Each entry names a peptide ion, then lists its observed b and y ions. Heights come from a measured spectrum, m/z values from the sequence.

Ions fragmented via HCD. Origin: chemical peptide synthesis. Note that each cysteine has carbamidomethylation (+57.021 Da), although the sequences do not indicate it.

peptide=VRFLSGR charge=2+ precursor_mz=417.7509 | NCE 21
175.119: 23 y1, 232.140: 5 y2, 256.177: 34 b2, 290.166: 4 y5(2+)
319.172: 13 y3, 368.217: 10 y6(2+), 403.245: 10 b3, 432.257: 16 y4
516.329: 19 b4, 579.325: 100 y5, 603.361: 12 b5, 660.383: 32 b6

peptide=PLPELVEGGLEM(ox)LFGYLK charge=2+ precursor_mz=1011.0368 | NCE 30
147.113: 38 y1, 211.144: 89 b2, 260.197: 48 y2, 437.239: 69 b4
480.282: 100 y4, 550.324: 44 b5, 627.350: 76 y5, 649.392: 43 b6
740.434: 19 y6, 778.435: 12 b7, 887.470: 19 y7, 905.968: 75 y16(2+)
1016.512: 48 y8, 1186.618: 15 y10, 1243.639: 92 y11, 1372.682: 92 y12
1471.750: 55 y13

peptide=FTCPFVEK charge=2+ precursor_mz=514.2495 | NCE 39
147.113: 35 y1, 249.123: 14 b2, 276.155: 35 y2, 310.176: 5 y5(2+)
375.224: 48 y3, 390.191: 4 y6(2+), 409.154: 2 b3, 506.207: 9 b4
522.292: 28 y4, 619.345: 100 y5, 779.376: 25 y6, 880.423: 12 y7

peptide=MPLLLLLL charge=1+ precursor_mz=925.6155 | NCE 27
229.101: 4 b2, 245.186: 4 y2, 342.185: 36 b3, 455.269: 61 b4
568.353: 95 b5, 681.437: 100 b6, 794.521: 30 b7

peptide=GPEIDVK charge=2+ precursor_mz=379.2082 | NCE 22
147.113: 18 y1, 155.081: 46 b2, 246.181: 95 y2, 284.124: 25 b3
302.171: 1 y5(2+), 350.697: 73 y6(2+), 361.208: 16 y3, 397.208: 4 b4
474.292: 36 y4, 512.235: 22 b5, 603.335: 100 y5, 611.304: 2 b6
700.388: 2 y6

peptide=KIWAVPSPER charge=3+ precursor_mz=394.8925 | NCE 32
175.119: 54 y1, 201.111: 6 y3(2+), 242.186: 7 b2, 293.153: 14 y5(2+)
304.162: 8 y2, 401.214: 61 y3, 428.266: 3 b3, 488.246: 42 y4
499.303: 48 b4, 585.299: 100 y5, 598.371: 17 b5

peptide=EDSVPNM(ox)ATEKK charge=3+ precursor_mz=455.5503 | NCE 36
147.113: 40 y1, 245.077: 10 b2, 253.153: 1 y4(2+), 275.208: 45 y2
288.671: 1 y5(2+), 332.109: 6 b3, 362.189: 3 y6(2+), 404.250: 9 y3
419.210: 13 y7(2+), 431.177: 5 b4, 467.737: 100 y8(2+), 505.298: 22 y4
517.271: 2 y9(2+), 576.335: 32 y5, 723.371: 21 y6, 837.413: 36 y7
934.466: 17 y8